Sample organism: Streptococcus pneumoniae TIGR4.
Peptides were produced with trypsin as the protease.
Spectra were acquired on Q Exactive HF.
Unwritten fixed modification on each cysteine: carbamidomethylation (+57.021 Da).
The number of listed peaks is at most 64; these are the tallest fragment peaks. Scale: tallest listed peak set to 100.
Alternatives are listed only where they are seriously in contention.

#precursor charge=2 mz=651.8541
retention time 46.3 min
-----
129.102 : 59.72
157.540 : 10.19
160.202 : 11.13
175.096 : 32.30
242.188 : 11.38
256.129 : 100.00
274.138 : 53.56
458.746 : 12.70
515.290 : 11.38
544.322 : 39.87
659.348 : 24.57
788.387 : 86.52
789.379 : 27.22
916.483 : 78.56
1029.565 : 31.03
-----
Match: SSVIKEDNAAIR
How sure: strong, 90%
Also possible: nothing close
Modified residues: none
Calculated mass: 1301.6939 Da
Precursor error: -0.2 ppm
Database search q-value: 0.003
From protein: Large ribosomal subunit protein uL30 (rpmD, Q97SU4)
Residues: 33-44
Species: Streptococcus pneumoniae
Observed mass: 1301.694 Da
Cleavage: one end was not made by the enzyme
Explained peaks: IK internal at 242.188 | b3-H2O+ at 256.129 | b3+ at 274.138 | y8++ at 458.746 | y9++ at 515.290 | y5+ at 544.322 | y6+ at 659.348 | y7+ at 788.387 | y8+ at 916.483 | y9+ at 1029.565